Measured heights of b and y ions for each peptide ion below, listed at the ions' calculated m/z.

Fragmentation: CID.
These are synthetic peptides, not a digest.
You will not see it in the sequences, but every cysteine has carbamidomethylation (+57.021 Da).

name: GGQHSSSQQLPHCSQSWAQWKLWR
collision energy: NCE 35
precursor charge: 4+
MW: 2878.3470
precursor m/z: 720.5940
	1635.785 (0.003) (y12+)
	1619.698 (0.002) (b15+)
	1491.639 (0.004) (b14+)
	1475.754 (0.008) (y11+)
	1411.670 (0.001) (y23++)
	1404.607 (0.001) (b13+)
	1388.722 (0.001) (y10+)
	1353.125 (0.002) (b23++)
	1319.130 (0.002) (y21++)
	1260.664 (0.021) (y9+)
	1250.601 (0.008) (y20++)
	1244.577 (0.011) (b12+)
	1203.543 (0.005) (b21++)
	1173.632 (0.010) (y8+)
	1163.569 (0.010) (y18++)
	1120.052 (0.011) (y17++)
	1107.518 (0.009) (b11+)
	1056.023 (0.020) (y16++)
	1046.456 (0.198) (b19++)
	1010.465 (0.168) (b10+)
	987.552 (0.108) (y7+)
	982.427 (0.072) (b18++)
	946.908 (0.042) (b17++)
	941.449 (0.088) (y23+++)
	935.452 (1.000) (y14++)
	916.515 (0.137) (y6+)
	902.419 (0.075) (b23+++)
	897.381 (0.129) (b9+)
	886.926 (0.181) (y13++)
	879.756 (0.216) (y21+++)
	853.869 (0.119) (b16++)
	840.393 (0.066) (b22+++)
	818.396 (0.226) (y12++)
	810.353 (0.126) (b15++)
	802.698 (0.017) (b21+++)
	788.457 (0.213) (y5+)
	776.048 (0.088) (y18+++)
	769.322 (0.138) (b8+)
	760.000 (0.042) (b20+++)
	746.323 (0.032) (b14++)
	738.381 (0.074) (y11++)
	704.351 (0.079) (y16+++)
	694.865 (0.157) (y10++)
	641.264 (0.032) (b7+)
	623.970 (0.318) (y14+++)
	622.792 (0.074) (b12++)
	602.377 (0.139) (y4+)
	591.619 (0.130) (y13+++)
	587.319 (0.074) (y8++)
	569.581 (0.034) (b16+++)
	554.263 (0.034) (b11++)
	554.232 (0.034) (b6+)
	545.933 (0.025) (y12+++)
	540.571 (0.042) (b15+++)
	505.736 (0.053) (b10++)
	494.280 (0.062) (y7++)
	492.590 (0.028) (y11+++)
	474.282 (0.147) (y3+)
	467.200 (0.060) (b5+)
	463.579 (0.004) (y10+++)
	449.194 (0.061) (b9++)
	420.893 (0.016) (y9+++)
	415.530 (0.023) (b12+++)
	394.732 (0.060) (y5++)
	385.165 (0.025) (b8++)
	380.168 (0.049) (b4+)
	361.198 (0.064) (y2+)
	329.856 (0.016) (y7+++)
	306.177 (0.004) (y6+++)
	263.490 (0.013) (y5+++)
	243.109 (0.006) (b3+)
	234.104 (0.007) (b5++)

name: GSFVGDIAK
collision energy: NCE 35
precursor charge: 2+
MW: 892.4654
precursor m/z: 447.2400
	836.451 (0.002) (y8+)
	749.419 (0.158) (y7+)
	747.367 (0.137) (b8+)
	676.330 (0.043) (b7+)
	602.351 (0.428) (y6+)
	563.246 (0.033) (b6+)
	503.282 (1.000) (y5+)
	418.729 (0.093) (y8++)
	391.198 (0.556) (b4+)
	375.213 (0.622) (y7++)
	331.234 (0.044) (y3+)
	292.129 (0.126) (b3+)
	252.145 (0.006) (y5++)
	218.150 (0.041) (y2+)
	147.113 (0.037) (y1+)
	145.061 (0.015) (b2+)

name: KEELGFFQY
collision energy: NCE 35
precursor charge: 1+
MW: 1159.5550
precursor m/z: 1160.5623
	1032.467 (0.054) (y8+)
	979.488 (1.000) (b8+)
	903.425 (0.071) (y7+)
	851.430 (0.792) (b7+)
	774.382 (0.174) (y6+)
	704.361 (0.670) (b6+)
	661.298 (0.025) (y5+)
	604.277 (0.019) (y4+)
	557.293 (0.114) (b5+)
	500.271 (0.093) (b4+)
	457.208 (0.046) (y3+)
	387.187 (0.072) (b3+)

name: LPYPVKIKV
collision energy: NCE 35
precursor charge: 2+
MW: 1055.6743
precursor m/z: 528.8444
	943.598 (0.049) (y8+)
	939.603 (0.027) (b8+)
	846.545 (0.344) (y7+)
	811.508 (0.081) (b7+)
	698.424 (0.050) (b6+)
	683.481 (1.000) (y6+)
	586.429 (0.061) (y5+)
	570.329 (0.019) (b5+)
	487.360 (0.044) (y4+)
	472.302 (0.651) (y8++)
	471.260 (0.320) (b4+)
	470.305 (0.567) (b8++)
	423.776 (0.675) (y7++)
	406.257 (0.011) (b7++)
	374.207 (0.262) (b3+)
	359.265 (0.033) (y3+)
	349.715 (0.002) (b6++)
	342.244 (0.144) (y6++)
	293.718 (0.005) (y5++)
	246.181 (0.065) (y2+)
	244.184 (0.004) (y4++)
	211.144 (0.169) (b2+)

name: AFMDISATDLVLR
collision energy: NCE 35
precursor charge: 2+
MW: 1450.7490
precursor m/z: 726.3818
	1277.645 (0.075) (b12+)
	1233.651 (0.087) (y11+)
	1164.561 (0.135) (b11+)
	1102.610 (0.176) (y10+)
	1065.492 (0.081) (b10+)
	987.583 (0.164) (y9+)
	952.408 (0.045) (b9+)
	874.499 (1.000) (y8+)
	837.381 (0.078) (b8+)
	787.467 (0.351) (y7+)
	736.333 (0.031) (b7+)
	716.430 (0.356) (y6+)
	665.296 (0.181) (b6+)
	617.329 (0.192) (y11++)
	615.382 (0.197) (y5+)
	578.264 (0.438) (b5+)
	500.355 (0.086) (y4+)
	494.295 (0.007) (y9++)
	465.180 (0.148) (b4+)
	394.237 (0.038) (y7++)
	387.271 (0.113) (y3+)
	350.153 (0.026) (b3+)
	288.203 (0.144) (y2+)
	219.113 (0.024) (b2+)

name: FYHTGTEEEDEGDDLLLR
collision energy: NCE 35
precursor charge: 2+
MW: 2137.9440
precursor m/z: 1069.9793
	1964.840 (0.046) (b17+)
	1851.755 (0.020) (b16+)
	1828.820 (0.016) (y16+)
	1738.672 (0.024) (b15+)
	1691.761 (0.304) (y15+)
	1625.587 (0.096) (b14+)
	1590.713 (0.340) (y14+)
	1533.692 (0.090) (y13+)
	1510.560 (0.127) (b13+)
	1432.644 (0.131) (y12+)
	1395.534 (0.014) (b12+)
	1338.512 (0.077) (b11+)
	1303.601 (0.179) (y11+)
	1209.469 (0.178) (b10+)
	1174.559 (0.131) (y10+)
	1094.443 (0.070) (b9+)
	1045.516 (0.138) (y9+)
	996.445 (0.058) (y17++)
	982.923 (0.003) (b17++)
	965.400 (0.075) (b8+)
	930.489 (0.276) (y8+)
	914.913 (1.000) (y16++)
	869.839 (0.002) (b15++)
	846.384 (0.025) (y15++)
	836.357 (0.067) (b7+)
	813.297 (0.001) (b14++)
	801.446 (0.157) (y7+)
	795.860 (0.001) (y14++)
	767.349 (0.002) (y13++)
	744.425 (0.022) (y6+)
	707.315 (0.032) (b6+)
	698.270 (0.001) (b12++)
	669.760 (0.003) (b11++)
	652.304 (0.001) (y11++)
	629.398 (0.205) (y5+)
	606.267 (0.021) (b5+)
	605.238 (0.001) (b10++)
	549.246 (0.060) (b4+)
	523.262 (0.001) (y9++)
	514.371 (0.186) (y4+)
	448.198 (0.105) (b3+)
	401.287 (0.019) (y3+)
	311.139 (0.001) (b2+)